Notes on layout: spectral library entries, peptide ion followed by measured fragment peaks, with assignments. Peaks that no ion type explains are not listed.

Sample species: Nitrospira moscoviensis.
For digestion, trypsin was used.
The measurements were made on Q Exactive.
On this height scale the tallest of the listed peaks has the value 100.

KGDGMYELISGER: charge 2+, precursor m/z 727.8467
104.053 27 immonium M
136.075 36 immonium Y
169.096 13 b_2-NH3
175.118 100 y_1
186.123 11 b_2
301.149 25 b_3
431.187 13 y_4-NH3
448.213 33 y_4
561.300 15 y_5
674.375 26 y_6
719.337 13 prec-NH3²⁺
803.411 22 y_7
1154.528 26 y_10
1326.600 57 y_12
Estimated confidence: 99%

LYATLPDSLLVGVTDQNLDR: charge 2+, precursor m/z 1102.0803
173.091 9 int(AT)
175.118 35 y_1
215.138 8 int(TL)
249.159 30 a_2
273.121 5 y_2-NH3
277.153 40 b_2
300.120 8 int(PDS)
318.143 29 int(YAT-H2O)
336.154 10 int(YAT)
348.191 12 b_3
403.228 8 y_3
413.204 14 int(LPDS)
431.226 40 b_4-H2O
449.238 13 b_4
526.289 9 int(PDSLL)
544.313 9 b_5-H2O
645.330 42 y_5
861.401 17 y_7
1017.492 51 y_9
1229.642 19 y_11
1429.755 21 y_13
1641.841 100 y_15
Estimated confidence: 98%